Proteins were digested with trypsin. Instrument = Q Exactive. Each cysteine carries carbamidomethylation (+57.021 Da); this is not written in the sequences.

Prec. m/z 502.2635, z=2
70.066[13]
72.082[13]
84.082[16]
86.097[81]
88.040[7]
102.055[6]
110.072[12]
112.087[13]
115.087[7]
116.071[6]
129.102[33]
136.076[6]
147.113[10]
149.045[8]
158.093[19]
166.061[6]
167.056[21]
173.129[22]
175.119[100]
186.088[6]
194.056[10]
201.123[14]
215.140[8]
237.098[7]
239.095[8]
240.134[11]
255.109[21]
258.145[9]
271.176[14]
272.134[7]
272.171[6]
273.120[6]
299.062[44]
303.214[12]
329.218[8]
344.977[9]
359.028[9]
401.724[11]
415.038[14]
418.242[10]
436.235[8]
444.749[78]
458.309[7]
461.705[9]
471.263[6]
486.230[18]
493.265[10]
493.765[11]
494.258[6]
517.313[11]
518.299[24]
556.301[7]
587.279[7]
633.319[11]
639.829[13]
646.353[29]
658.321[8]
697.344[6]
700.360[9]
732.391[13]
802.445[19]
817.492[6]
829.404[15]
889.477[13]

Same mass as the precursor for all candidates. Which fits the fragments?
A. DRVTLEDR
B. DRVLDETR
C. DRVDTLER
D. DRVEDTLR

Option C. Compare the matched b and y ions: 6 for A, 6 for B, 10 for C and 6 for D.

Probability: 99%
Matched peaks: 72.082 = imm. V | 86.097 = imm. L/I | 88.040 = a1 | 102.055 = imm. E | 112.087 = imm. R-NH3 | 158.093 = y1-NH3 | 175.119 = y1 | 215.140 = internal TL | 255.109 = b2-NH3 | 272.134 = b2 | 436.235 = y7-NH3++ | 444.749 = y7++ | 486.230 = b4 | 518.299 = y4 | 587.279 = b5 | 633.319 = y5 | 700.360 = b6 | 732.391 = y6 | 829.404 = b7
Likely interfering peptide: LSGVEVDRK, charge 2, m/z 501.78; its peaks: 147.113 = y1 | 201.123 = b2 | 258.145 = b3 | 303.214 = y2 | 418.242 = y3 | 646.353 = y5 | 802.445 = y7 | 889.477 = y8